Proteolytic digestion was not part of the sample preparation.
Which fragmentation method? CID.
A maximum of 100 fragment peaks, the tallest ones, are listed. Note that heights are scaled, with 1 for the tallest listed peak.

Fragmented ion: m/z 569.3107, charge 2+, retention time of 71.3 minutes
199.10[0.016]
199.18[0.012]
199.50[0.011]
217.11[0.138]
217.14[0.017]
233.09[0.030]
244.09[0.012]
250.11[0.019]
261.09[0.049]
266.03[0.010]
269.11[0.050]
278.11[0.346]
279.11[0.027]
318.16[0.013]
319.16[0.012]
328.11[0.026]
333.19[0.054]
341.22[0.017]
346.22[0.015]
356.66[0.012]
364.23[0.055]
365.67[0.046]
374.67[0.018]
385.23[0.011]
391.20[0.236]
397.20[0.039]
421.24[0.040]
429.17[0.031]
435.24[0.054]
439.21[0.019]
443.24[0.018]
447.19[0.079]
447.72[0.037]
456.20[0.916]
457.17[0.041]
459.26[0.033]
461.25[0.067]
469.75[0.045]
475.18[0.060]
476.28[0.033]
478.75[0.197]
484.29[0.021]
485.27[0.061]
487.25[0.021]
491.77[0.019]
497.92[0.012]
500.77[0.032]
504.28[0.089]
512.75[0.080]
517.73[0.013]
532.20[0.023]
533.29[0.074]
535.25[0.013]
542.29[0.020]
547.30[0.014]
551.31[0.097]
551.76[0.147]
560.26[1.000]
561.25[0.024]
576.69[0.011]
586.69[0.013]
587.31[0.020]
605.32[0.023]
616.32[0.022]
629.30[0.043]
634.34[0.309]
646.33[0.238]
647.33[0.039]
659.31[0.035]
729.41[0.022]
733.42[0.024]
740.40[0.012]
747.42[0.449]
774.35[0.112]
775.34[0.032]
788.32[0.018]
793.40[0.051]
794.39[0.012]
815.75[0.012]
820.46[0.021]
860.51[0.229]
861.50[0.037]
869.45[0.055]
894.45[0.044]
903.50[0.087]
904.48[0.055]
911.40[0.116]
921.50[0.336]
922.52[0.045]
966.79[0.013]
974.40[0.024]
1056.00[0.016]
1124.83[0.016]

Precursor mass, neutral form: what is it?
Computed: 1136.607 Da. Method: (m/z − 1.00728) × 2.

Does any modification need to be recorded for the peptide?
No, none to report.

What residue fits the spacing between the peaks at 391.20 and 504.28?
The step is 113.08; leucine or isoleucine (L/I) has residue mass 113.08 and matches it.

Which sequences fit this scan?
YNILTKSTPT
Certainty: firm
Next best: none in contention

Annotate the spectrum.
b2-NH3 261.09 | b2 278.11 | y3 318.16 | b3 391.20 | b8^2 461.25 | b4-NH3 487.25 | b4 504.28 | y5 533.29 | b5-H2O 587.31 | y6 634.34 | b6 733.42 | y7 747.42 | b7 820.46 | y8 860.51 | b8-H2O 903.50 | b8-NH3 904.48 | b8 921.50

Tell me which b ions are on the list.
b2, b3, b4, b6, b7 and b8.

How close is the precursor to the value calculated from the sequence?
Error in ppm: -0.8 (calculated m/z 569.3111).